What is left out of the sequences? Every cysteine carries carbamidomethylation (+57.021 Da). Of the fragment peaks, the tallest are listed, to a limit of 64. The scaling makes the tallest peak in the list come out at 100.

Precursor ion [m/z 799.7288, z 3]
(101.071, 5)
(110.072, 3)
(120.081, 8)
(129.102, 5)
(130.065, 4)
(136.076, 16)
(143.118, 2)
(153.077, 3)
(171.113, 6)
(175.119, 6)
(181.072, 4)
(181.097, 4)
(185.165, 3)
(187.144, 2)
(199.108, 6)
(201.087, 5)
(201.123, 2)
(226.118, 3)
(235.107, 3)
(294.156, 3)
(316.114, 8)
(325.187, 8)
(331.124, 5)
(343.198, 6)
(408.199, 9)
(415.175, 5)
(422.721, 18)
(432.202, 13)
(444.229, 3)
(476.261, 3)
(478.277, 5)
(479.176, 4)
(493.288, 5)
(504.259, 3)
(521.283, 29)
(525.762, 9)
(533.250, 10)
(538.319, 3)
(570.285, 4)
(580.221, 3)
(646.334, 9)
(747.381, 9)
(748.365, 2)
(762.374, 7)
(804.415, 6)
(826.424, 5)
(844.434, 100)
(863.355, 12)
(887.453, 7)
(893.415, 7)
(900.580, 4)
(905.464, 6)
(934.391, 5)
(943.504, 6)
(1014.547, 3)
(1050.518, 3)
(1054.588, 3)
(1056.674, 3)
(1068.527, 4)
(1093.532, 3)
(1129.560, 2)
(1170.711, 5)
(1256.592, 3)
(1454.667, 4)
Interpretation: [+43.0058]-HLGGIPWTYAEDAVPTLTPCR, probability 99%
Modified residues: carbamylation on the N-terminus; Chemical formula: C107H161N29O32S; Intensity explained: 75%; Protein match: Cytochrome b-c1 complex subunit 1, mitochondrial (UQCRC1, P31930); Organism: Homo sapiens; Neutral mass: 2396.165 Da; Order taken from the database: P6-W7, P19-C20
Ion assignments: y7 at 844.434; b5 at 521.283; y7²⁺ at 422.721; imm. Y at 136.076; y3 at 432.202; y4 at 533.250; y5 at 646.334; b4 at 408.199; y6 at 747.381; b9-H2O²⁺ at 525.762; int(AED) at 316.114; int(GGIP) at 325.187; b8-H2O at 887.453; b8 at 905.464; int(LG) at 171.113; int(PT) at 199.108; y8 at 943.504; y1 at 175.119; b7 at 804.415; y7-H2O at 826.424; a5 at 493.288; y3-NH3 at 415.175; int(AE) at 201.087; int(YAED) at 479.176; int(PT-H2O) at 181.097; b1 at 181.072; b9 at 1068.527; b10²⁺ at 570.285; b13 at 1454.667; imm. H at 110.072; y9 at 1014.547; b2 at 294.156; a1 at 153.077; int(YA) at 235.107; b8-H2O²⁺ at 444.229; b9-H2O at 1050.518; y10 at 1129.560; int(LG-CO) at 143.118

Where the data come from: The sample is from Homo sapiens. Sample details: material: cell line; strain: SNU119. Enzymatic digestion was performed using trypsin. Precursors were fragmented using HCD.